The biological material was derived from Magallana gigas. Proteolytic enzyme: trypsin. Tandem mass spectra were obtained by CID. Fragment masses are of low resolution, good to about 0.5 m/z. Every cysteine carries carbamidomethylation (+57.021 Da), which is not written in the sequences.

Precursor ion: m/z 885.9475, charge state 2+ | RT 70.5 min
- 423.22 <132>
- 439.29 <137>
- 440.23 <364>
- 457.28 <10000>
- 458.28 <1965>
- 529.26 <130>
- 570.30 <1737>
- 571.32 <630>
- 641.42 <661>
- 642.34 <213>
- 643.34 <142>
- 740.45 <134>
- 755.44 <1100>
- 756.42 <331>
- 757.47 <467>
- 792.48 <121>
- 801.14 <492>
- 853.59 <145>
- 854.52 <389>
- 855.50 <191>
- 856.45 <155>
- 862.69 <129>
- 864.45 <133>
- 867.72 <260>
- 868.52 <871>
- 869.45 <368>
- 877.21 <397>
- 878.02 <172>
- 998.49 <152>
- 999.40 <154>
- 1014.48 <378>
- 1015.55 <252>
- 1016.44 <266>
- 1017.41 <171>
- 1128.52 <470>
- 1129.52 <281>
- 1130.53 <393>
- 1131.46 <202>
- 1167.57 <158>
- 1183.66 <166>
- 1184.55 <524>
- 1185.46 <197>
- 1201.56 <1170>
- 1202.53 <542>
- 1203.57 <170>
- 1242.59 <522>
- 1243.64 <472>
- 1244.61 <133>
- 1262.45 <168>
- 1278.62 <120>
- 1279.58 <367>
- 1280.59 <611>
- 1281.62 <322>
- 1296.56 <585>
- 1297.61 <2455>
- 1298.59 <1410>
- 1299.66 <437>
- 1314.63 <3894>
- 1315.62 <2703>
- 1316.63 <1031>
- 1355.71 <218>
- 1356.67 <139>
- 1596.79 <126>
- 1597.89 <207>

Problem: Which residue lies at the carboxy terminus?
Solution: Arginine (R)

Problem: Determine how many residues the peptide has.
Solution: 17 residues.

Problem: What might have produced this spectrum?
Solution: AVSSALNNCVNALPGQR 0.99

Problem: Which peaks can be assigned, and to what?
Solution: 457.28: y4 | 1314.63: b13 | 1315.62: b13 isotope | 1297.61: b13-NH3 | 458.28: y4 isotope | 570.30: y5 | 1298.59: b13-NH3 isotope | 1201.56: b12 | 755.44: y7 | 641.42: y6 | 571.32: y5 isotope | 1296.56: b13-H2O | 1202.53: b12 isotope | 1184.55: b12-NH3 | 1242.59: y11 | 1243.64: y11 isotope | 1128.52: y10 | 1130.53: b11 | 854.52: y8 | 1014.48: y9 | 440.23: y4-NH3 | 756.42: y7 isotope | 1129.52: y10 isotope | 1016.44: b10 | 1015.55: y9 isotope | 1355.71: y12 | 642.34: y6 isotope | 1131.46: b11 isotope | 1185.46: b12-NH3 isotope | 855.50: y8 isotope | 1017.41: b10 isotope | 998.49: b10-H2O | 1356.67: y12 isotope | 529.26: b6 | 1596.79: b16

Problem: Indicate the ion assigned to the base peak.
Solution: Assignment for m/z 457.28: y4, i.e. the last 4 residues (PGQR), charge 1+.

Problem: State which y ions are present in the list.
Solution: y4, y5, y6, y7, y8, y9, y10, y11 and y12.

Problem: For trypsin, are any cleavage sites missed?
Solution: No missed sites.